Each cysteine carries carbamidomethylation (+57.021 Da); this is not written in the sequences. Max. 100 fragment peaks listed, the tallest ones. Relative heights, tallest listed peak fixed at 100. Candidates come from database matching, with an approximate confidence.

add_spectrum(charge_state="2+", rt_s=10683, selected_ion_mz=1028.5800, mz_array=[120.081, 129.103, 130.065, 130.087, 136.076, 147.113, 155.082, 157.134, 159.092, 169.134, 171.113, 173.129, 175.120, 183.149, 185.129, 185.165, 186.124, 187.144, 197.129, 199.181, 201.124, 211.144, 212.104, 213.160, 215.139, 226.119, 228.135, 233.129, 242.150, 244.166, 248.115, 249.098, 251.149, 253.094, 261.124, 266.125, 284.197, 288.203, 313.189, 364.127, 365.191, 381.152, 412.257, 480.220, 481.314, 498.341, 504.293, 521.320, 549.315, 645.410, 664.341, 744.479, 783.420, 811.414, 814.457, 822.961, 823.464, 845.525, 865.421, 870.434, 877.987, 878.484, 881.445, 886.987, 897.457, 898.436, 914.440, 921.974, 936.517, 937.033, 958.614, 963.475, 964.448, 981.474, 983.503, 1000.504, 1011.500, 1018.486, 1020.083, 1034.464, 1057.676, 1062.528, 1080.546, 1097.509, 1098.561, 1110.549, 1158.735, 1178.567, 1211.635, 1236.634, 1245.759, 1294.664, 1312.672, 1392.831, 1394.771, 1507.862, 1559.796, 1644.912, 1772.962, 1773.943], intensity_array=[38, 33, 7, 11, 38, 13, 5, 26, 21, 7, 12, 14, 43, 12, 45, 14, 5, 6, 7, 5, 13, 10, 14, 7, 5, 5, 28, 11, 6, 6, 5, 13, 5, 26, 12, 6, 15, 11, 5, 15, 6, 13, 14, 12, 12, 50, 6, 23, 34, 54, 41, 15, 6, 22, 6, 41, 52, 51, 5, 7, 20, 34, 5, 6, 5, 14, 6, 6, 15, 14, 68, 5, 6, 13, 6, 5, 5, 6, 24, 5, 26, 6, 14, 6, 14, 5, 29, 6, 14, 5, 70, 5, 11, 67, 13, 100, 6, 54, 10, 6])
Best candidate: [+43.0058]-IVRHDFSTVLTVFPILR
How sure: probable, 90%
Modified residues: carbamylation on the N-terminus
Molecular formula: C96H154N26O24
Theoretical neutral mass: 2055.1629 Da
Error: -8.5 ppm
Bonds covered: 13 of 16
Protein's organism: Homo sapiens
Measured neutral mass: 2055.145 Da
Order not fixed by the main ion series: I1-R3, P14-I15
Marked peaks: 175.120 y1 | 288.203 y2 | 498.341 y4 | 645.410 y5 | 744.479 y6 | 845.525 y7 | 958.614 y8 | 1057.676 y9 | 1158.735 y10 | 1245.759 y11 | 1392.831 y12 | 1507.862 y13 | 1644.912 y14 | 822.961 y14++ | 811.414 b6 | 1098.561 b9 | 481.314 y4-NH3 | 814.457 y14-NH3++ | 1080.546 b9-H2O | 129.103 a1 | 1020.083 precursor-NH3++ | 173.129 internal-TV-CO | 183.149 internal-PI-CO | 185.165 internal-VL-CO | 187.144 internal-LT-CO | 197.129 internal-LT-H2O | 201.124 internal-TV | 211.144 internal-PI | 213.160 internal-VL | 215.139 internal-LT | 253.094 internal-HD | 120.081 Imm-F | 823.464 y14++ isotope

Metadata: Sample species: Homo sapiens. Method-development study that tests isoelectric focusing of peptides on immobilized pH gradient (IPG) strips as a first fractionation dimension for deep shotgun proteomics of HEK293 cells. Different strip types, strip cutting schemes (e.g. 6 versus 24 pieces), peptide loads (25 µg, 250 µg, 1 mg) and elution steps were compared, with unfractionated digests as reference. Conditions of this sample: run type: fraction series; strain: HEK293; material: cells; dose: 250 µg peptide; fraction: 06. Fragmentation: HCD.